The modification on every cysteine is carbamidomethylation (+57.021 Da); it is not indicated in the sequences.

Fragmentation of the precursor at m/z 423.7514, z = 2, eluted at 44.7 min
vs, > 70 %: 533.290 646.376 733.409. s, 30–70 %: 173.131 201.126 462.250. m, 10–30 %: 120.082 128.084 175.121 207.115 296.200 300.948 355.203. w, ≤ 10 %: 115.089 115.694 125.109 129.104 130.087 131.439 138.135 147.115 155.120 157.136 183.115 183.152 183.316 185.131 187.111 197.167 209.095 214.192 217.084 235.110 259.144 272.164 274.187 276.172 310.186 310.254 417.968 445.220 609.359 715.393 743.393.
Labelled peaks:
y1 +R: 175.121
y2 +T: 276.172
y3 +W: 462.250
y4 +A: 533.290
y5 +I: 646.376
y6 +S: 733.409
b2 +LS: 201.126
y2-NH3: 259.144
y3-NH3: 445.220
y6-H2O: 715.393
b2-H2O: 183.115
b3-H2O: 296.200
a2: 173.131
int(IA-CO): 157.136
int(IA): 185.131
int(SIA): 272.164
Ranked matches:
#1 LSIAWTR (0.99)
PTMs: none
Elemental formula: C39H63N11O10
Theoretical neutral mass: 845.4759 Da
Error: +14.5 ppm
Order taken from the database: none

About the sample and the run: Sample details: material: bacterial cells; medium: meat simulation medium; time: exponential growth phase. Digestion was done with trypsin. Instrument used: Q Exactive HF-X. Fragmentation used: HCD.